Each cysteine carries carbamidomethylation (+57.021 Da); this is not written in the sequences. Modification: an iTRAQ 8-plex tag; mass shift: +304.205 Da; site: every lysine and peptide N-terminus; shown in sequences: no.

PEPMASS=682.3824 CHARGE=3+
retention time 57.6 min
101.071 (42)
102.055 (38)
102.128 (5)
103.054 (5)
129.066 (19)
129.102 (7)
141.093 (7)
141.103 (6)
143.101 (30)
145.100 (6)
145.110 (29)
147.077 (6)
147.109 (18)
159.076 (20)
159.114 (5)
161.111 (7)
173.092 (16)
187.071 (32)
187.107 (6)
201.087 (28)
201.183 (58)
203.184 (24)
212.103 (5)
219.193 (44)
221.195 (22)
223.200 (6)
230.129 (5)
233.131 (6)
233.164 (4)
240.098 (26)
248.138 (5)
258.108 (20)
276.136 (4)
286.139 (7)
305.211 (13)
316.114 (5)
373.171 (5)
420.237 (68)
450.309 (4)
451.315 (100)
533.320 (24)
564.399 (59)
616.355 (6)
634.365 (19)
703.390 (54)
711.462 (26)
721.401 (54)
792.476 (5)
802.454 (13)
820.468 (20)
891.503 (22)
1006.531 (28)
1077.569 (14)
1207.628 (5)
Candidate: DLTSVADAEQFLK
Confidence: 0.99
Mods: only the fixed ones | Chemical formula: C77[13C]14H149N21[15N]2O29 | Explained intensity: 70% | Cleavages seen: 11 of 12 | Taxon: Drosophila melanogaster | Observed mass: 2044.125 Da
Matched peaks:
imm(Q)	101.071
imm(E)	102.055
int(AD-CO)	159.076
int(SV-CO)	159.114
int(AE-CO)	173.092
int(AD)	187.071
int(SV)	187.107
int(AE)	201.087
int(EQ-H2O)	240.098
int(EQ)	258.108
int(VAD)	286.139
whole tag	305.211
int(DAE)	316.114
int(SVAD)	373.171
b1	420.237
y1	451.315
b2	533.320
y2	564.399
b3-H2O	616.355
b3	634.365
b4-H2O	703.390
y3	711.462
b4	721.401
a5	792.476
b5-H2O	802.454
b5	820.468
b6	891.503
b7	1006.531
b8	1077.569

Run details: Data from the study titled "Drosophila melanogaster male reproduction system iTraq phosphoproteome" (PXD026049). The analysed material came from Drosophila melanogaster. The sample: material: male reproductive system (testis, accessory gland, ejaculatory duct, ejaculatory bulb); extract: TiO2 phosphopeptide enrichment; mixed conditions: Wolbachia wMel-infected and uninfected males, 3 replicates each. The enzyme used for digestion was trypsin. Instrument and fragmentation method: Q Exactive HF, HCD.